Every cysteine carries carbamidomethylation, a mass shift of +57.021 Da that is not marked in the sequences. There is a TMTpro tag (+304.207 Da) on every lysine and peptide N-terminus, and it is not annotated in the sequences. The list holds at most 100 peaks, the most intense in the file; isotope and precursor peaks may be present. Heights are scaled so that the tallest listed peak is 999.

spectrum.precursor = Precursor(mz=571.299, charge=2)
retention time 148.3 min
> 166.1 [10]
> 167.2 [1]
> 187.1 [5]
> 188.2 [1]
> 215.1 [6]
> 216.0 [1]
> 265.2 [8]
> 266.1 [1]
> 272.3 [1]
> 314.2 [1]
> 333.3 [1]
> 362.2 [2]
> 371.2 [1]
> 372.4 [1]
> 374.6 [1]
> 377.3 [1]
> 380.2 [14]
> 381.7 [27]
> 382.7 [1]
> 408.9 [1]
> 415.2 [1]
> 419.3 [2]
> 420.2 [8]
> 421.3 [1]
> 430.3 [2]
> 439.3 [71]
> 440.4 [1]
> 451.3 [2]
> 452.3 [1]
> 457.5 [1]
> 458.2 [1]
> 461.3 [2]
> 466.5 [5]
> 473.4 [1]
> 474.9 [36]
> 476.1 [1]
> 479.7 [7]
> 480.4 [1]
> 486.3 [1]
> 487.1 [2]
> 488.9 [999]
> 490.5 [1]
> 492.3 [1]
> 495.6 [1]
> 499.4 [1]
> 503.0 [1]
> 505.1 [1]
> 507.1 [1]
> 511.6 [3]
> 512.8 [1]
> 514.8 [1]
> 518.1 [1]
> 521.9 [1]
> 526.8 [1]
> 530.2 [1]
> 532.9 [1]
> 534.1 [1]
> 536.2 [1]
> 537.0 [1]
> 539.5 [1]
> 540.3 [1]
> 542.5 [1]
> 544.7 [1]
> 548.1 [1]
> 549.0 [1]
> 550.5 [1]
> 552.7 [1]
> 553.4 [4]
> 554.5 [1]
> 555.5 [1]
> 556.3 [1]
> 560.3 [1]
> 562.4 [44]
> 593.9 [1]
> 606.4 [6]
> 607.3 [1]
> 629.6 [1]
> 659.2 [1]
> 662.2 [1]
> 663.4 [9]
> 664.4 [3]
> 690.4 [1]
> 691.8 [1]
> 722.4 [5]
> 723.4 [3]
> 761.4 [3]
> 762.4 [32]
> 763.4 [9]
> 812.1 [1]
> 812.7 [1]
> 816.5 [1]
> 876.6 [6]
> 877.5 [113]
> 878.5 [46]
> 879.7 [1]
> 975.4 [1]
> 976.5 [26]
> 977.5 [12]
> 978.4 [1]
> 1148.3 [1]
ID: DWGVDVF
Match probability: 0.85
Runners-up: another sequence or form, 0.15
PTMs: only the fixed ones
Molecular formula: C48[13C]7H77N9[15N]2O15
Intensity explained: 18%
Cleavages seen: 3 of 6
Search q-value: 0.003
From protein: Bifunctional ligase/repressor BirA (birA, P06709)
Cleavage: one end was not made by the enzyme
Residues whose order the peaks leave open: D1-V4
Fragment matches: 877.5: b5, 878.5: b5 13C, 562.4: prec-H2O^2, 762.4: b4, 976.5: b6, 977.5: b6 13C, 763.4: b4 13C

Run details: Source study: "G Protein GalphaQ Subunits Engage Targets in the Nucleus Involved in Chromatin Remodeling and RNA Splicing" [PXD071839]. Derived from Homo sapiens. Conditions of this sample: strain: HEK293A; material: cells; extract: streptavidin pulldown of biotinylated proteins; multiplexed conditions: Galphaq(Q209L)-TurboID, Galphaq(wild type)-TurboID, TurboID-CaaX control. Protease: trypsin. Fragmentation was carried out by CID, with Orbitrap Fusion as the instrument. Low-resolution MS/MS; allow 0.5 m/z on fragment masses.